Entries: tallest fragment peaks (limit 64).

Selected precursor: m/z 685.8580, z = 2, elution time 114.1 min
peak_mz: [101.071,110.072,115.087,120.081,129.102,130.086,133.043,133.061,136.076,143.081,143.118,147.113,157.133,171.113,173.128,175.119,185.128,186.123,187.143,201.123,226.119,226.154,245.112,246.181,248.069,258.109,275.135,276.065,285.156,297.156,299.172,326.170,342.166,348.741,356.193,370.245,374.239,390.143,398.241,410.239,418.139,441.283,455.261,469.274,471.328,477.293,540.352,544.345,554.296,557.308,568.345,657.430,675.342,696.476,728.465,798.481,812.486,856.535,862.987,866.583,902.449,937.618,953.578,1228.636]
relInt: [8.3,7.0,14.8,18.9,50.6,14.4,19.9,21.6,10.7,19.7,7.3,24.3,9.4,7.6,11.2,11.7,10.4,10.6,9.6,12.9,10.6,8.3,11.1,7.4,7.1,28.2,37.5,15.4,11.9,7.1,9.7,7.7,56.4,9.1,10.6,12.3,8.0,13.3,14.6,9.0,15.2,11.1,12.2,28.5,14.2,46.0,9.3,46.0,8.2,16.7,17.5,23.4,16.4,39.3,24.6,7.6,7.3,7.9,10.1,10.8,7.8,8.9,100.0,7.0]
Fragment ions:
* 147.11 = y1
* 246.18 = y2
* 374.24 = y3
* 544.35 = y5
* 657.43 = y6
* 728.47 = y7
* 953.58 = y9
* 477.29 = y9^2
* 557.31 = y10^2
* 1228.64 = y11
* 143.08 = b2
* 258.11 = b3
* 418.14 = b4
* 129.10 = y1-H2O
* 130.09 = y1-NH3
* 115.09 = a2
* 390.14 = a4
* 297.16 = int. PQA
* 299.17 = int. GLQ
* 398.24 = int. GLQV
* 410.24 = int. PQAI
* 101.07 = immonium Q
* 133.04 = immonium C(cam)
Ranking:
1. AADC(cam)PQAIGLQVK 0.99
Elemental formula: C58H99N17O19S | Precursor mass error: -0.7 ppm | Cleavages seen: 9 of 12 | Neutral mass: 1369.701 Da

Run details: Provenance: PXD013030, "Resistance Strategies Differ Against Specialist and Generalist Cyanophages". Sample conditions: organism: Synechococcus; treatment: cyanophage infection. The digesting enzyme was trypsin. Which instrument and fragmentation? Q Exactive and HCD.